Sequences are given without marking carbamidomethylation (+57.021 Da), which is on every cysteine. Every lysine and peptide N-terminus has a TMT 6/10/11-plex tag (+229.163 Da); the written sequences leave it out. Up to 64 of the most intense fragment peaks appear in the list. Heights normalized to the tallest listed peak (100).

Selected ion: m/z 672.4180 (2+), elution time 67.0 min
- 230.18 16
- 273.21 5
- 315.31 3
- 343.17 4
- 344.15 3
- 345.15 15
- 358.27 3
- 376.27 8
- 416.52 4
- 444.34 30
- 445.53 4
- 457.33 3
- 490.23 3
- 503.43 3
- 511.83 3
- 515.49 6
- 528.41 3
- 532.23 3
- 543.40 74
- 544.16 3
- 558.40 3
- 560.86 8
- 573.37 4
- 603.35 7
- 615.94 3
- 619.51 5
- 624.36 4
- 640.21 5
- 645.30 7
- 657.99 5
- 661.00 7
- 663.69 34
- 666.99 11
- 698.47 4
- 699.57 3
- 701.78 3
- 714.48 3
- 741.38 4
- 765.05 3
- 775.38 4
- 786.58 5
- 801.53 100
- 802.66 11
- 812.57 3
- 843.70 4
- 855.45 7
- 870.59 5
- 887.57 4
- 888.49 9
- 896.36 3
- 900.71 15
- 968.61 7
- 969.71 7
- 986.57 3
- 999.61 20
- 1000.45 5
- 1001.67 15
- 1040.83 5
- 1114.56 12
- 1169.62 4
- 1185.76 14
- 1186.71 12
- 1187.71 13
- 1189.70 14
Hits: {"DVVPTNLK": 0.99}
Modified residues: only the fixed ones
Chemical formula: C55[13C]8H108N12[15N]2O17
Calculated monoisotopic mass: 1342.8226 Da
Precursor error: -0.9 ppm
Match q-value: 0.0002
Protein: Origin recognition complex subunit 1 (ORC1, Q13415)
Residues: 142-149
Species: Homo sapiens
Observed mass: 1342.821 Da
Peak assignments:
- 230.18 16 (?)
- 273.21 5 (?)
- 315.31 3 (?)
- 343.17 4 (?)
- 344.15 3 (?)
- 345.15 15 (b1)
- 358.27 3 (y1-H2O)
- 376.27 8 (y1)
- 416.52 4 (?)
- 444.34 30 (b2)
- 445.53 4 (b2 M+1)
- 457.33 3 (?)
- 490.23 3 (?)
- 503.43 3 (?)
- 511.83 3 (?)
- 515.49 6 (a3)
- 528.41 3 (?)
- 532.23 3 (?)
- 543.40 74 (b3)
- 544.16 3 (?)
- 558.40 3 (?)
- 560.86 8 (?)
- 573.37 4 (?)
- 603.35 7 (y3)
- 615.94 3 (?)
- 619.51 5 (?)
- 624.36 4 (?)
- 640.21 5 (?)
- 645.30 7 (?)
- 657.99 5 (?)
- 661.00 7 (?)
- 663.69 34 (precursor-H2O(2+))
- 666.99 11 (?)
- 698.47 4 (?)
- 699.57 3 (?)
- 701.78 3 (?)
- 714.48 3 (?)
- 741.38 4 (b5)
- 765.05 3 (?)
- 775.38 4 (?)
- 786.58 5 (?)
- 801.53 100 (y5)
- 802.66 11 (y5 M+1)
- 812.57 3 (?)
- 843.70 4 (?)
- 855.45 7 (b6)
- 870.59 5 (?)
- 887.57 4 (?)
- 888.49 9 (?)
- 896.36 3 (?)
- 900.71 15 (y6)
- 968.61 7 (b7)
- 969.71 7 (?)
- 986.57 3 (?)
- 999.61 20 (y7)
- 1000.45 5 (y7 M+1)
- 1001.67 15 (?)
- 1040.83 5 (?)
- 1114.56 12 (?)
- 1169.62 4 (?)
- 1185.76 14 (?)
- 1186.71 12 (?)
- 1187.71 13 (?)
- 1189.70 14 (?)

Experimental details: The sample analysed here came from Homo sapiens. Protease: trypsin. Spectra were recorded on Orbitrap Fusion Lumos using CID fragmentation. Fragments were measured at unit resolution, so match them within 0.5 m/z.